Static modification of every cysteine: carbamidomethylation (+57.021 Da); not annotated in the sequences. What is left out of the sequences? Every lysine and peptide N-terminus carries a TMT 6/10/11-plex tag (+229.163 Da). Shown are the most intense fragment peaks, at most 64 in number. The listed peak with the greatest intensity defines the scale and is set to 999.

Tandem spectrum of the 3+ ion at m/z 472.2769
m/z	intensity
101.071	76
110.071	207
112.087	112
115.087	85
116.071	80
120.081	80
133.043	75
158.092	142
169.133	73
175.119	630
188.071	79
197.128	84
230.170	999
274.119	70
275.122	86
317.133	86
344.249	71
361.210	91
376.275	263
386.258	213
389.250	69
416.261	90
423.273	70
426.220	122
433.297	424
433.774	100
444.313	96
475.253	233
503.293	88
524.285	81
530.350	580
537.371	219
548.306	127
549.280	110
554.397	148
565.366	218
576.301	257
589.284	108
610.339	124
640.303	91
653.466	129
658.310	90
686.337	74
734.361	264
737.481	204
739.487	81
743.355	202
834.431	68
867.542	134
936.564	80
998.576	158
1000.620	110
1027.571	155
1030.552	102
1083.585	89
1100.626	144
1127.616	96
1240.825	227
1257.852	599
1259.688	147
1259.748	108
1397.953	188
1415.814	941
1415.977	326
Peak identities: y1 +R 175.119; y3 +TI 389.250; y4 +C 549.280; y6 +GQ 734.361; b6++ 433.774; b8 +CT 1127.616; y1-NH3 158.092; b3-NH3 565.366; a3 554.397; immonium Q 101.071; immonium R-NH3 112.087; immonium C(cam) 133.043; cleaved tag 230.170
Match: RPVVGQCTIR
Chance of being right: 99%
Mods: only the fixed ones
Elemental formula: C57[13C]4H108N19[15N]O16S
Share of listed intensity explained: 26%
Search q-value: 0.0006
Protein match: Dysferlin (DYSF, O75923)
Taxon: Homo sapiens

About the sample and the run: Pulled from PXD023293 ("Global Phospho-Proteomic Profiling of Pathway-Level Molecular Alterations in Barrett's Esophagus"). Sample source (organism): Homo sapiens. The sample: material: esophageal biopsy; multiplexed: Barrett's esophagus, paired adjacent normal and non-Barrett's control biopsies. Digestion protease: trypsin. The experiment used Q Exactive HF-X as its mass spectrometer. Fragments with a clear isotope pattern were recalculated as singly charged ions.